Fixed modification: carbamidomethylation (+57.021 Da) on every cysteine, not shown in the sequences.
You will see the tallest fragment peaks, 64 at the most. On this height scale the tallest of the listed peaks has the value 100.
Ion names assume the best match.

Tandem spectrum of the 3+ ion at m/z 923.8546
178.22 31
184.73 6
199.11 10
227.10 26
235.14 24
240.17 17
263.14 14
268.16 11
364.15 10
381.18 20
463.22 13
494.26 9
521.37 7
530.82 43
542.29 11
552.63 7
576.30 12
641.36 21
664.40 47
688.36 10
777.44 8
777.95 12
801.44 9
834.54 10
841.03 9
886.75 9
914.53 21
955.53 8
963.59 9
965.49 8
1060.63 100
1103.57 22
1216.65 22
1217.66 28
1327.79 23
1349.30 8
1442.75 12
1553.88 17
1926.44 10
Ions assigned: 199.11 int PE-CO, 227.10 int PE, 235.14 a2, 263.14 b2, 268.16 int PGI, 364.15 int YEA, 381.18 int PEPG, 463.22 b4, 494.26 int PEPGI, 530.82 y9^2, 576.30 b5, 664.40 y12^2, 688.36 int PESFKV, 777.44 y14^2, 777.95 y14^2 iso1, 834.54 y7, 955.53 y17^2, 963.59 y8, 1060.63 y9, 1103.57 b10, 1216.65 b11, 1217.66 b11 iso1, 1327.79 y12, 1442.75 b13, 1553.88 y14
Proposed sequence: VYEAIVKGENIPEPGIPESFKVLLK, probability 90%
Calculated monoisotopic mass: 2768.5364 Da | Error: +2.0 ppm | Intensity explained: 75% | Precursor neutral mass: 2768.542 Da

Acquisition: Sample from Mycolicibacterium smegmatis. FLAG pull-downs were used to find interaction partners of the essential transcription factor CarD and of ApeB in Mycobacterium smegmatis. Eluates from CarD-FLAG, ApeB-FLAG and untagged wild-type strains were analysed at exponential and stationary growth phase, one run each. The protease here was trypsin. Tandem mass spectra were obtained on Orbitrap Fusion Lumos by means of HCD fragmentation.